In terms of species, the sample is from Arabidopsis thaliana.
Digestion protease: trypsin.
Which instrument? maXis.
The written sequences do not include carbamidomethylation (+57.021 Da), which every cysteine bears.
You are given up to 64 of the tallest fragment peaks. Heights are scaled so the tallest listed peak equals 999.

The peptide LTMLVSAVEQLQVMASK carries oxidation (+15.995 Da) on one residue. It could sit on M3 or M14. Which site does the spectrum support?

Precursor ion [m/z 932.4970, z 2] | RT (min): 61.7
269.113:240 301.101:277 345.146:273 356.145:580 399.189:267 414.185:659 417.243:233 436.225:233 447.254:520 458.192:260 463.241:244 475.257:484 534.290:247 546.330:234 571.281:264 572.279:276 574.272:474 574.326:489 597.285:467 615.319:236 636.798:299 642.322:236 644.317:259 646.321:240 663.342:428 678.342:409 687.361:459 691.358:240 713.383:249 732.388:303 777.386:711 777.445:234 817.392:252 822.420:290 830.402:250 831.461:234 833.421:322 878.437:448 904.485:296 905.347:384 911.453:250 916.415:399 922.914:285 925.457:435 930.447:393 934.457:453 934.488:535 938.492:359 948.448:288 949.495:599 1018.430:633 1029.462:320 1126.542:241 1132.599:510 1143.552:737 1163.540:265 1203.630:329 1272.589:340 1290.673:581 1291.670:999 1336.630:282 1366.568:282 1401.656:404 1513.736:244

Checked against b(5) at 574.326, y(10) at 1132.599 and y(12) at 1290.673: M3 fits, no fit for M14. The site of modification is M3; the peptide is LTM(ox)LVSAVEQLQVMASK.

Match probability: 99%
Matched peaks:
436.225  y(4)
475.257  b(4)
546.330  a(5)
574.326  b(5)
646.321  y(6)-NH3
663.342  y(6)
732.388  b(7)
831.461  b(8)
904.485  y(8)
1132.599  y(10)
1203.630  y(11)
1290.673  y(12)